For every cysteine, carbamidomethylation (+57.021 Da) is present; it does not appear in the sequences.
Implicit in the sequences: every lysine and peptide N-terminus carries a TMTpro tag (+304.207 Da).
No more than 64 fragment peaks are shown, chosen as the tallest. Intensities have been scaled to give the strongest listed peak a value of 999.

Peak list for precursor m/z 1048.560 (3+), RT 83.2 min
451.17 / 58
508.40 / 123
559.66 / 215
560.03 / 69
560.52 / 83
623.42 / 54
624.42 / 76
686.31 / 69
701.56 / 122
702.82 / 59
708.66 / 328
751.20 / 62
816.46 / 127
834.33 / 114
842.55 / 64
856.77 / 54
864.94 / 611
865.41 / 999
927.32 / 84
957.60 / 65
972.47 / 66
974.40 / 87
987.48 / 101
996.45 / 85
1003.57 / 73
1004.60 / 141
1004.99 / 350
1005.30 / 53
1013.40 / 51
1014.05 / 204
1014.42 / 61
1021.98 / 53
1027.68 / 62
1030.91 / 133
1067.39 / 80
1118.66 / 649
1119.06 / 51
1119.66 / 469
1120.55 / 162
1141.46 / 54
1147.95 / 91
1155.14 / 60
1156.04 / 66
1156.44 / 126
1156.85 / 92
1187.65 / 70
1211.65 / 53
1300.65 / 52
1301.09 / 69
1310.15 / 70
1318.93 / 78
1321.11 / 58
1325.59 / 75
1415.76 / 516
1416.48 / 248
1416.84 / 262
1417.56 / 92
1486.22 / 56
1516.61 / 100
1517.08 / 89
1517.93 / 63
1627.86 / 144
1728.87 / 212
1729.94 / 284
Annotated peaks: y1 (451.17); y2 (508.40); y8^2 (560.03); y3 (623.42); y9^2 (624.42); b4 (701.56); y11^2 (708.66); b5 (816.46); b14^2 (864.94); y5 (865.41); y16^2 (987.48); y7-18 (1003.57); b17-18^2 (1004.99); y8 (1118.66); y10-18 (1300.65); y11 (1415.76); b13 (1627.86); b14 (1728.87)
What it could be:
  LLAVDPGAEEAEQTPAEPGVELDGK 99%
Mods: only the fixed ones
Calculated mass: 3142.6531 Da
Cleavages seen: 11 of 24
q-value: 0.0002
Organism: Streptomyces formicae
Residues the ladder does not order: L1-V4, P6-E9, E10-Q13, P15-A16, P18-V20, E21-L22

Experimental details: The sample material stems from Streptomyces formicae. The enzyme used for digestion was trypsin. Acquisition: CID on Orbitrap Eclipse. MS2 resolution: low (0.5 m/z tolerance).